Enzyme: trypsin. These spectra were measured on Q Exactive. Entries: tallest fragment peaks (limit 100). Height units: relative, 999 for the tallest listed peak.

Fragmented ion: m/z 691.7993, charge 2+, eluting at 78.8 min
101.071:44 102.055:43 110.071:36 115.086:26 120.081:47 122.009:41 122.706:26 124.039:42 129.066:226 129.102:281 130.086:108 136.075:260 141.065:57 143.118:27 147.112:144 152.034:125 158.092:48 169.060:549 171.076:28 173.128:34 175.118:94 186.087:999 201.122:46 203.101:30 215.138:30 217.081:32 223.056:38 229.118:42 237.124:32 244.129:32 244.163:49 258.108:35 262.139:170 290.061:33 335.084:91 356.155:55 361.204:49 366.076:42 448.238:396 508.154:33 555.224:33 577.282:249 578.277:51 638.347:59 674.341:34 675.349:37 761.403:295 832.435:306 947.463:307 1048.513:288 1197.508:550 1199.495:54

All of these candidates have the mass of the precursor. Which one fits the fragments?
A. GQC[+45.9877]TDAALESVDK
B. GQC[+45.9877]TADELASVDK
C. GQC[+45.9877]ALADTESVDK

Choose A, GQC[+45.9877]TDAALESVDK. Series b and y, matched ions: 12 for A, 10 for B and 9 for C.

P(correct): 0.99
What each peak is:
* 147.112 = y1
* 262.139 = y2
* 361.204 = y3
* 448.238 = y4
* 577.282 = y5
* 761.403 = y7
* 832.435 = y8
* 947.463 = y9
* 1048.513 = y10
* 1197.508 = y11
* 186.087 = b2
* 335.084 = b3
* 129.102 = y1-H2O
* 130.086 = y1-NH3
* 244.129 = y2-H2O
* 169.060 = b2-NH3
* 158.092 = a2
* 217.081 = internal TD
* 258.108 = internal DAA
* 366.076 = internal C[+45.9877]TD
* 101.071 = Q immonium
* 102.055 = E immonium